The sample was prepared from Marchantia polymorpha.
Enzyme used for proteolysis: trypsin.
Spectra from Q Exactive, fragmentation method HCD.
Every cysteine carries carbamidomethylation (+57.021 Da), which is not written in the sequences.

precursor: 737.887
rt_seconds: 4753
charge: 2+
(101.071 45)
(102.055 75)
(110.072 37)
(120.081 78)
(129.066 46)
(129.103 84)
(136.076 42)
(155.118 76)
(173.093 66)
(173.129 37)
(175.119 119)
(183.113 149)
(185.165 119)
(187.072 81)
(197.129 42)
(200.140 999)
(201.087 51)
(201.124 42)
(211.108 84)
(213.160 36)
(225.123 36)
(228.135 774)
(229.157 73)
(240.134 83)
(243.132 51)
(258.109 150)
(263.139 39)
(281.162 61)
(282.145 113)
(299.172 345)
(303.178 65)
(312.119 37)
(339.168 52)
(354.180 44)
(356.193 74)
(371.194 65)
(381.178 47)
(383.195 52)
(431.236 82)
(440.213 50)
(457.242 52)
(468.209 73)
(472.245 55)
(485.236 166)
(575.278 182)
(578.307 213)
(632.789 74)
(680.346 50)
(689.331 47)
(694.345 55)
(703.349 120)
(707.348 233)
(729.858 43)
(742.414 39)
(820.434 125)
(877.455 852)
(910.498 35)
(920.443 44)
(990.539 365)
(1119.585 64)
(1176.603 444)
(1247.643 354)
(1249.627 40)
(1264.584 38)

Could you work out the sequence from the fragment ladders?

From precursor m/z 737.887 and charge 2+, the neutral mass comes to 1473.759 Da.

Here is the y series, read from the C-terminus and starting from water plus a proton (19.018):
y1 175.119: +156.101 = R
y2 303.178: +128.059 = Q
y3 431.236: +128.058 = Q
y4 578.307: +147.071 = F
y5 707.348: +129.041 = E
y6 820.434: +113.086 = L/I
y7 877.455: +57.021 = G
y8 990.539: +113.084 = L/I
y9 1119.585: +129.046 = E
y10 1176.603: +57.018 = G
y11 1247.643: +71.040 = A
The gap from the last y ion to the whole peptide (MH+) is 227.12, which corresponds to possibly A + R, or L/I + N, or Q + V

b series, N-terminal residue first, counted from a proton (1.007):
b2 228.135: +227.128 = possibly A + R, or L/I + N, or Q + V
b3 299.172: +71.037 = A
b4 356.193: +57.021 = G
b5 485.236: +129.043 = E

These steps get as far as {227.128}AGELGLEFQQR, leaving the gaps open. L is written for L/I.

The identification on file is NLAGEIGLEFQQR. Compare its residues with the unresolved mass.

NL accounts for the 227.128 gap (calc. 227.127).
Calculated mass 1473.758 Da; observed 1473.759 Da.

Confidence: very strong
What each peak is:
a2: 200.140
y7: 877.455
b2: 228.135
y10: 1176.603
y8: 990.539
y11: 1247.643
b3: 299.172
y5: 707.348
y4: 578.307
b5: 485.236
internal AGE: 258.109
y6: 820.434
y1: 175.119
b3-NH3: 282.145
b2-NH3: 211.108
y3: 431.236
internal GE: 187.072
Imm-F: 120.081
Imm-E: 102.055
b4: 356.193
b5-NH3: 468.209
internal LAGE: 371.194
y2: 303.178
y9: 1119.585
b3-H2O: 281.162
a5: 457.242
b4-NH3: 339.168
internal EI: 243.132
y5-H2O: 689.331
internal AG: 129.066
Imm-Q: 101.071
internal EI-H2O: 225.123